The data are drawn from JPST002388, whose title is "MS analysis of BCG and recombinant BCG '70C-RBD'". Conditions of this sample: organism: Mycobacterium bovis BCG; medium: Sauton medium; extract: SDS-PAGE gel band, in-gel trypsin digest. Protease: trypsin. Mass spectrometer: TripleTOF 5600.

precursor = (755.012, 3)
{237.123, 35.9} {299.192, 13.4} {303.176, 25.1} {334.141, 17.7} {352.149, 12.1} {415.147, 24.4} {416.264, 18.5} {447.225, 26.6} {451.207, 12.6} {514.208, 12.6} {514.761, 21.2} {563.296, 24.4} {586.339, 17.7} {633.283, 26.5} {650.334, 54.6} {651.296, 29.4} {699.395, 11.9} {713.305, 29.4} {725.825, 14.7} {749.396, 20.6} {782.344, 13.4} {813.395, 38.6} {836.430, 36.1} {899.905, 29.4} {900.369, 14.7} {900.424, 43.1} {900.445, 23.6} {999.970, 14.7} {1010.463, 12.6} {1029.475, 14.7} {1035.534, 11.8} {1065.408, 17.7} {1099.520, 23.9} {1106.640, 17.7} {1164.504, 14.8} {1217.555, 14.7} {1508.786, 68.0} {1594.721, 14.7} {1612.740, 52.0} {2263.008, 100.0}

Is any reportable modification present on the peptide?
Yes, this peptide carries oxidation on M17.

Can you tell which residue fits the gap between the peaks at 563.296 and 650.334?
The spacing comes out at 87.038. That corresponds to serine (S), residue mass 87.032.

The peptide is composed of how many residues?
Peptide length = 20 residues.

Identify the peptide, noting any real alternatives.
TYSIGEPDSDVAQSYSM(ox)LQR, 99%

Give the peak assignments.
  303.176 y2
  416.264 y3
  563.296 y4
  650.334 y5
  813.395 y6
  900.424 y7
  1099.520 y9
  1612.740 y14
  899.905 y16++
  999.970 y18++
  352.149 b3
  651.296 b6
  1164.504 b11
  749.396 y6-CH4SO
  836.430 y7-CH4SO
  1010.463 y8-H2O
  1594.721 y14-H2O
  334.141 b3-H2O
  447.225 b4-H2O
  633.283 b6-H2O
  1217.555 b12-H2O
  237.123 a2
  2263.008 parent
  415.147 PDSD internal

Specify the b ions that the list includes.
b3, b6 and b11.

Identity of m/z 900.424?
For m/z 900.424, the assignment is y7: the last 7 residues (SYSMLQR), charge 1+.

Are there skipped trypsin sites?
No.

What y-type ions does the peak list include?
y2, y3, y4, y5, y6, y7, y9, y14, y16 and y18.